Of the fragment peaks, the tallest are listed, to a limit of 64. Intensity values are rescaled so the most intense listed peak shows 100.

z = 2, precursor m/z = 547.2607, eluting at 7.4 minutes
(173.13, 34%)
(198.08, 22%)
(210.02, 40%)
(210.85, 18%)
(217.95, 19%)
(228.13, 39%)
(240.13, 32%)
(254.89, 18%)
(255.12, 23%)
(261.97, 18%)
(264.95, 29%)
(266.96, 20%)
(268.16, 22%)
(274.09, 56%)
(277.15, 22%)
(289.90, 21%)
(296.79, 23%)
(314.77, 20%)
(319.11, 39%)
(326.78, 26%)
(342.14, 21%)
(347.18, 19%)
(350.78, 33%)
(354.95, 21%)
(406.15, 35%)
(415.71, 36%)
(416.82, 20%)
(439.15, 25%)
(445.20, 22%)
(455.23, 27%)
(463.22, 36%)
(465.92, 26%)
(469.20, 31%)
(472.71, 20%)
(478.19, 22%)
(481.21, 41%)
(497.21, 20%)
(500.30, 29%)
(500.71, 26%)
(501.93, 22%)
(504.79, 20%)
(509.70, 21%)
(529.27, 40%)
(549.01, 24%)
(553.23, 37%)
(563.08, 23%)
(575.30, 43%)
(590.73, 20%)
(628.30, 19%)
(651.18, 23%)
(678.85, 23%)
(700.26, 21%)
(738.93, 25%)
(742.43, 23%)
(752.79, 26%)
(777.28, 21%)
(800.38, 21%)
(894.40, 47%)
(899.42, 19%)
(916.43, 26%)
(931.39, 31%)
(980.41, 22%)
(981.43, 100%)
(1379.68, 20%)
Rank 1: LSGM(ox)NLDAEK (0.60)
Measured neutral mass: 1092.507 Da
Fragment ions: 173.13 -> a2; 240.13 -> b3-H2O; 445.20 -> y4-NH3; 455.23 -> b5-CH4SO; 575.30 -> y5

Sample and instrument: Sample species: Halobacterium salinarum NRC-1. Experimental condition: strain: NRC-1; material: cell envelope extract; extract: cell envelope proteins, tryptic digest. Digestion: trypsin. Measurements were performed with maXis as the instrument.